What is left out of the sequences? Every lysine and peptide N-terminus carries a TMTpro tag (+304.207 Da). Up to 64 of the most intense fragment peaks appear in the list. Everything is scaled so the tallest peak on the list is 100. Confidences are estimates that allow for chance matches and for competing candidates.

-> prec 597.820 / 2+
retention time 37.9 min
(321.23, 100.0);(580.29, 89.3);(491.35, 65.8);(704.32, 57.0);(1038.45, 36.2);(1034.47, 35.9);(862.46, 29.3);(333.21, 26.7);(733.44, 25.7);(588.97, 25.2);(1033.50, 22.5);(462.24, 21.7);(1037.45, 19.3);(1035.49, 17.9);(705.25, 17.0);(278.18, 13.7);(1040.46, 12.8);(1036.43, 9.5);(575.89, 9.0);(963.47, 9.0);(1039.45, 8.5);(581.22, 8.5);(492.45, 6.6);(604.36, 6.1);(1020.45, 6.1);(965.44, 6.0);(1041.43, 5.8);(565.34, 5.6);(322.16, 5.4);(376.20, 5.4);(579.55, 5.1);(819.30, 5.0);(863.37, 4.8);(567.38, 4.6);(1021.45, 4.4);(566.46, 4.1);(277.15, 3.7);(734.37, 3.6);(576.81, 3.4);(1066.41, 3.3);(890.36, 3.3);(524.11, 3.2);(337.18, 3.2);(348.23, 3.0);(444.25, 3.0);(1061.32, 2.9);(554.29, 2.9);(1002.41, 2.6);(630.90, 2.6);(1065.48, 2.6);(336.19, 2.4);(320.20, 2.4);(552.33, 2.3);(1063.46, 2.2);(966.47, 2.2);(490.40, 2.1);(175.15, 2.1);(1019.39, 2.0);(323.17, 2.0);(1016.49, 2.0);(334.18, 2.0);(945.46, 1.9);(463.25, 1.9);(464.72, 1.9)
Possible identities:
  ADLEETGR - 99%
Modified residues: only the fixed ones
Elemental formula: C43[13C]7H84N12[15N]2O19
Monoisotopic mass: 1193.6213 Da
Explained intensity: 41%
Bonds covered: 7 of 7
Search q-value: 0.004
Protein match: ATP synthase subunit alpha, mitochondrial (blw, P35381)
Location: 65-72
Assigned peaks: b2 (491.35), y6 (704.32), b5 (862.46), y3 (333.21), b4 (733.44), precursor-H2O(2+) (588.97), y4 (462.24), y6+i (705.25), b6 (963.47), b2+i (492.45), b3 (604.36), b7 (1020.45), b1 (376.20), y7 (819.30), b5+i (863.37), b7+i (1021.45), b4+i (734.37), a1 (348.23), y4-H2O (444.25), y1 (175.15), b6-H2O (945.46)

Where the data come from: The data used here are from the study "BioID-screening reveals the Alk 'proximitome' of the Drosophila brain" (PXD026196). Sampled organism(s): Drosophila melanogaster. Enzyme used for proteolysis: trypsin. The spectra come from Orbitrap Fusion Lumos, and fragmentation was by CID. Fragment m/z values are accurate only to about 0.5.